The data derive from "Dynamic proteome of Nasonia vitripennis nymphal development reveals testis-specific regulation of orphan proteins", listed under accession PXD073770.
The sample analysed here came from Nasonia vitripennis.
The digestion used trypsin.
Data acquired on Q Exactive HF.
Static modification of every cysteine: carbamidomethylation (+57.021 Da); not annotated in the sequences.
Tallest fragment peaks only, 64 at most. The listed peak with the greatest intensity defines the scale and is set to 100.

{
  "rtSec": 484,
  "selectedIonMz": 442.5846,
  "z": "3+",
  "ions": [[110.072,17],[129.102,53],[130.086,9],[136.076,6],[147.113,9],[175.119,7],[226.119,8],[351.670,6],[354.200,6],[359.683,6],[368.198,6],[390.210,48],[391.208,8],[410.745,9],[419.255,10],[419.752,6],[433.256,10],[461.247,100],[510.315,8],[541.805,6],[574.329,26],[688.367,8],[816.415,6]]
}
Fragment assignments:
- y5, 461.247
- y4, 390.210
- y6, 574.329
- b7^2, 433.256
- y7, 688.367
- internal-PQ, 226.119
- b4, 510.315
- y1, 175.119
- b6-17^2, 368.198
What it could be:
* RKPQQNLAGASR [99%]
Formula: C54H96N22O17
Error: -0.3 ppm
Matched intensity: 59%
Protein match: Ubiquitin-protein ligase E3C (100124113, A0A7M7G8E7)
Organism: Nasonia vitripennis
Order not fixed by the main ion series: R1-Q4, G9-S11